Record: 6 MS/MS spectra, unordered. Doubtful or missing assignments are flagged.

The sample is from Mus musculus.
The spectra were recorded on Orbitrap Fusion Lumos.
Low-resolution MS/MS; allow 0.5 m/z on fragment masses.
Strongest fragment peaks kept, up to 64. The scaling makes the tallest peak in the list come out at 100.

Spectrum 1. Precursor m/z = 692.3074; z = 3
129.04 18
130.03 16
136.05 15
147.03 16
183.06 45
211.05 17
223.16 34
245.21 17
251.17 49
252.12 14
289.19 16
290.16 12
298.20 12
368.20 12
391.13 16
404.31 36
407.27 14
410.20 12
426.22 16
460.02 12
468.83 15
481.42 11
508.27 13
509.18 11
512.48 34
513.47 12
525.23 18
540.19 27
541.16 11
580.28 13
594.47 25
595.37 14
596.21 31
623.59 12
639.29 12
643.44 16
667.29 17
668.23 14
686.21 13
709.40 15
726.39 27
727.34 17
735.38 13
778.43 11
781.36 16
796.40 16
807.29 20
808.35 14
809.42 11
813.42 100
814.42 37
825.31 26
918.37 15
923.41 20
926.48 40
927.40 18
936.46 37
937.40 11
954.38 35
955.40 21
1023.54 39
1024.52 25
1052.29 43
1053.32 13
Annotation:
y1: 147.03
a2: 223.16
b2: 251.17
y3: 289.19
b6-98(2+): 298.20
b4-98 or y8(2+): 407.27
y4: 426.22
b5-98: 508.27
y10(2+): 512.48
y5: 540.19
y5 iso1: 541.16
b16(3+): 596.21
y6: 639.29
y7: 726.39
y14(2+): 735.38
y8-17: 796.40
y8: 813.42
y8 iso1: 814.42
b8-98 or b15(2+): 825.31
b8: 923.41
y9: 926.48
y9 iso1: 927.40
b9-98: 954.38
b9-98 iso1: 955.40
y10: 1023.54
y10 iso1: 1024.52
b9: 1052.29
b9 iso1: 1053.32
First choice: HLS(ph)STSDDEPLSSVNHAAK
Confidence: 0.35
Other contenders: HLSS(ph)TSDDEPLSSVNHAAK (confidence 0.30); HLSSTS(ph)DDEPLSSVNHAAK (confidence 0.15); HLSST(ph)SDDEPLSSVNHAAK (confidence 0.15)
These differ only in where the modification sits.

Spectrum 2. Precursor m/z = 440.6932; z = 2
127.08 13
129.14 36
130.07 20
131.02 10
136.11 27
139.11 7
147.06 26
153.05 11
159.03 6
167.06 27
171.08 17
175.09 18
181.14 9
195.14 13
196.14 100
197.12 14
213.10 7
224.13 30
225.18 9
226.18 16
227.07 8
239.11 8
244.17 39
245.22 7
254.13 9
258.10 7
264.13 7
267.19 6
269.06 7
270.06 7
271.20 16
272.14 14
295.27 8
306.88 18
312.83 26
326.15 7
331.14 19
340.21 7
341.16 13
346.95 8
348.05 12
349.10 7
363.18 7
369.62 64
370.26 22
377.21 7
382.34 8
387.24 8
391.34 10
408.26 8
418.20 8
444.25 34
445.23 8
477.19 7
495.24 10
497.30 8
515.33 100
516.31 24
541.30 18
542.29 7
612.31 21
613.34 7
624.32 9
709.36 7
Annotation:
y1-18: 129.14
y1: 147.06
b2-98: 171.08
y2-18: 226.18
y2: 244.17
y5(2+): 258.10
b2: 269.06
y6(2+): 306.88
y3: 331.14
b3-18: 348.05
y4: 418.20
y5-18: 497.30
y5: 515.33
y5 iso1: 516.31
y6: 612.31
y6 iso1: 613.34
First choice: TS(ph)PPSSPK
Confidence: 0.95
Other contenders: T(ph)SPPSSPK (confidence 0.05)
These differ only in where the modification sits.
Modifications: phosphorylation on S2

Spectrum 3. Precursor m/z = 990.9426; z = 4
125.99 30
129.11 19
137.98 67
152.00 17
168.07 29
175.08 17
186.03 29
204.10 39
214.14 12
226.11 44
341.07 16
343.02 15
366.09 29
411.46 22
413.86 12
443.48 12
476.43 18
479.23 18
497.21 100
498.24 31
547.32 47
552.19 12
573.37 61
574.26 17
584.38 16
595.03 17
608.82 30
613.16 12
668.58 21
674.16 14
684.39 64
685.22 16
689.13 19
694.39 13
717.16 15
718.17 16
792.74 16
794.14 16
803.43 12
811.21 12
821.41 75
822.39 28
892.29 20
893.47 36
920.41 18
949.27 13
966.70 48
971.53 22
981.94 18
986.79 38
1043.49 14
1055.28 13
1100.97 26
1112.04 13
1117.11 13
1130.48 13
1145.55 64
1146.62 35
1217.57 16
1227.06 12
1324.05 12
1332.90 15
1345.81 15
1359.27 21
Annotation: nothing assigned
First choice: no peptide assigned

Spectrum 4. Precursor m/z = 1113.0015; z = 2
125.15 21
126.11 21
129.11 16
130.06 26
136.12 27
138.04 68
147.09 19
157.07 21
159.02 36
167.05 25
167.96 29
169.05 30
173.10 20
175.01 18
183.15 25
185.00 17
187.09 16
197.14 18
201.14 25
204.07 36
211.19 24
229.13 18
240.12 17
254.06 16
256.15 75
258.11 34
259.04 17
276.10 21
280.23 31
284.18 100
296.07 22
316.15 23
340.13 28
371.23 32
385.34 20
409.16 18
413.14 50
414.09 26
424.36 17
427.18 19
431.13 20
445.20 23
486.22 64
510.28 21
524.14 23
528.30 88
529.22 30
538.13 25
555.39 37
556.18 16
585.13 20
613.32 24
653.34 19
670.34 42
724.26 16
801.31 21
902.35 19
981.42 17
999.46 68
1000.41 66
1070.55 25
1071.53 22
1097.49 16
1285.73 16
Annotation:
y1-18: 129.11
y1-17: 130.06
y1: 147.09
imm W: 159.02
a2: 173.10
b2-18: 183.15
b2: 201.14
y2: 276.10
b3-18: 280.23
y4: 486.22
y5-98: 555.39
b5: 613.32
y5: 653.34
y6-98: 670.34
y7-98: 801.31
y8-98: 902.35
y9-98: 999.46
y10-98: 1070.55
y9: 1097.49
y12-98: 1285.73
First choice: LSPWEDLSQAPTMDS(ph)PLEK at M+1
Confidence: 0.99
Modifications: phosphorylation on S15

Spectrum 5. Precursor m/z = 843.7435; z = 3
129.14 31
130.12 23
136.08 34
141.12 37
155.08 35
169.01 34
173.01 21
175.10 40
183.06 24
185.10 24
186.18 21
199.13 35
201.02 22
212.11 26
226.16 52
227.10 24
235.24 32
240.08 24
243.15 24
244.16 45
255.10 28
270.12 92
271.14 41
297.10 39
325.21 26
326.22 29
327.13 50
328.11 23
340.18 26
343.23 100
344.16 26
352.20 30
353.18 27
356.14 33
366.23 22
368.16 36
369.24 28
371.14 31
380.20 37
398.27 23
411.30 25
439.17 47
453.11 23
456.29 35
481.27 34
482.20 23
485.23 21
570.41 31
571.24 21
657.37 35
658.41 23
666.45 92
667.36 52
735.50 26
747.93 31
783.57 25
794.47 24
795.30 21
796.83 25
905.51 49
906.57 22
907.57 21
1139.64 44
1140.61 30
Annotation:
b2: 129.14
y1: 175.10
b3: 226.16
y3-18: 325.21
y3-17: 326.22
y3: 343.23
b5-18: 380.20
b5: 398.27
y4: 456.29
b6-18: 481.27
y6: 666.45
y7-98: 735.50
y14-98(2+) or y13(2+): 747.93
y15-98(2+) or b18-18(2+): 783.57
y14(2+): 796.83
y9-98: 905.51
y9-98 iso1: 906.57
y11-98: 1139.64
y10: 1140.61
First choice: AGPGDTPAGAAAPEEPHGLS(ph)PLLPAR
Confidence: 0.99
Modifications: phosphorylation on S20

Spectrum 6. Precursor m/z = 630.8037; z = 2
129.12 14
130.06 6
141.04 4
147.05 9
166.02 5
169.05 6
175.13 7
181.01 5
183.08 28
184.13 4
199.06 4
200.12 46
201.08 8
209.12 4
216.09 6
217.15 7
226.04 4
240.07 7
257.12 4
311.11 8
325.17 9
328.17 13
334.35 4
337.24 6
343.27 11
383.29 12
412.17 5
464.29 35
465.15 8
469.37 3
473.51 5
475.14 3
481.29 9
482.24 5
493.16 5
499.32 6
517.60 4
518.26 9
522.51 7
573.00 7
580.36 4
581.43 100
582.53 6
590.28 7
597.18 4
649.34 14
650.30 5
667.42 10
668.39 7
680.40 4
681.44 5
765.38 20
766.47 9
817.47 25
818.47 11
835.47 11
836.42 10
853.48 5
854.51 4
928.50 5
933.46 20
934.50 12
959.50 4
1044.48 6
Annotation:
y1-18: 129.12
y1: 147.05
b2-17: 183.08
b2: 200.12
b3-17: 311.11
y3-18: 325.17
b3: 328.17
y3: 343.27
y7(2+): 383.29
y4-98: 412.17
y4-17: 493.16
y5-98: 499.32
p-98(2+): 581.43
y5: 597.18
y7-98: 667.42
y7: 765.38
y7 iso1: 766.47
y9-98: 835.47
y8: 836.42
y9: 933.46
y9 iso1: 934.50
y10-17: 1044.48
First choice: AQQPAPASS(ph)PVK
Confidence: 0.90
Other contenders: AQQPAPAS(ph)SPVK (confidence 0.10)
These differ only in where the modification sits.
Modifications: phosphorylation on S9